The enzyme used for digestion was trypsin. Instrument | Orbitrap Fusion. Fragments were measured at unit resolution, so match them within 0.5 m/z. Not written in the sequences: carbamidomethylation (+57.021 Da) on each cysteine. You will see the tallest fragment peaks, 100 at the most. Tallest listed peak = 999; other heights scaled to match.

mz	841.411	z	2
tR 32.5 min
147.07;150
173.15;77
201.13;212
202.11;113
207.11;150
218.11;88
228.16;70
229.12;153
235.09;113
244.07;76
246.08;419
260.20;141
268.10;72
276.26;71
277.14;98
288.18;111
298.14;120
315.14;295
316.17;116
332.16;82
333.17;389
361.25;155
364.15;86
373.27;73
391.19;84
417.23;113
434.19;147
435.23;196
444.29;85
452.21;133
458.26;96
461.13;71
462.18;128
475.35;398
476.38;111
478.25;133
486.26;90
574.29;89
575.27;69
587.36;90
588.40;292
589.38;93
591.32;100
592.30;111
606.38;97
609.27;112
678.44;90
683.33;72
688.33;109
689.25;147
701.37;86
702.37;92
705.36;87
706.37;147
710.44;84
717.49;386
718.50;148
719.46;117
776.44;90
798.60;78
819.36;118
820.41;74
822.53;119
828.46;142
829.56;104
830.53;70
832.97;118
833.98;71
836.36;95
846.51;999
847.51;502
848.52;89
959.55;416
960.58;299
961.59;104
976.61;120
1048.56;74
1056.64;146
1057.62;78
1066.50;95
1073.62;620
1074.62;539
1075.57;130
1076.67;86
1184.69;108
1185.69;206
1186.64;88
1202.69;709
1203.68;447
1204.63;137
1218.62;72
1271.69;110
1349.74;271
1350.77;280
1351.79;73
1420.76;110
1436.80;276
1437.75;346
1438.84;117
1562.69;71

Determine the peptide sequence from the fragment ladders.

The uncharged mass of the precursor at m/z 841.411 (2+) is 1680.807 Da.

y ladder from the C-terminus, baseline water + proton = 19.018:
y1 147.07: +128.05 = K/Q
y2 260.20: +113.13 = L/I
y3 361.25: +101.05 = T
y4 475.35: +114.10 = N
y5 588.40: +113.05 = L/I
y6 717.49: +129.09 = E
y7 846.51: +129.02 = E
y8 959.55: +113.04 = L/I
y9 1073.62: +114.07 = N
y10 1202.69: +129.07 = E
y11 1349.74: +147.05 = F
y12 1436.80: +87.06 = S
The last y ion falls 245.01 short of MH+, which corresponds to a gap that could be M + N

Here is the b series, read from the N-terminus and starting from a proton (1.007):
b2 246.08: +245.07 = a gap that could be M + N
b3 333.17: +87.09 = S
b5 609.27: +276.10 = a gap that could be E + F, or E + M(+15.99), or L/I + Y
b7 836.36: +227.09 = a gap that could be A + R, or K/Q + V, or L/I + N

The steps fix {245.07}SFENLEELNTL(K/Q), where a mass stands for residues that they leave open. Read L as L or I.

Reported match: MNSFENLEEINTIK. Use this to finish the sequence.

The gap of 245.07 is MN, calculated 245.083.
Its calculated mass is 1680.803 Da, and the precursor gives 1680.807.

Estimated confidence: 0.99
Fragment matches:
y1 147.07
y2 260.20
y3 361.25
y4 475.35
y5 588.40
y6 717.49
y7 846.51
y8 959.55
y9 1073.62
y10 1202.69
y11 1349.74
y12 1436.80
b2 246.08
b3 333.17
b5 609.27
b7 836.36
y4-NH3 458.26
y7-H2O 828.46
y9-NH3 1056.64
y10-H2O 1184.69
y10-NH3 1185.69
b2-H2O 228.16
b2-NH3 229.12
b3-H2O 315.14
b4-H2O 462.18
b5-H2O 591.32
b5-NH3 592.30
b6-H2O 705.36
b6-NH3 706.37
b7-NH3 819.36
a2 218.11
a4 452.21
a9 1066.50
y4 isotope 476.38
y5 isotope 589.38
y6 isotope 718.50
b7-NH3 isotope 820.41
y7 isotope 847.51
y8 isotope 960.58
y9-NH3 isotope 1057.62
y10-NH3 isotope 1186.64
y10 isotope 1203.68
y11 isotope 1350.77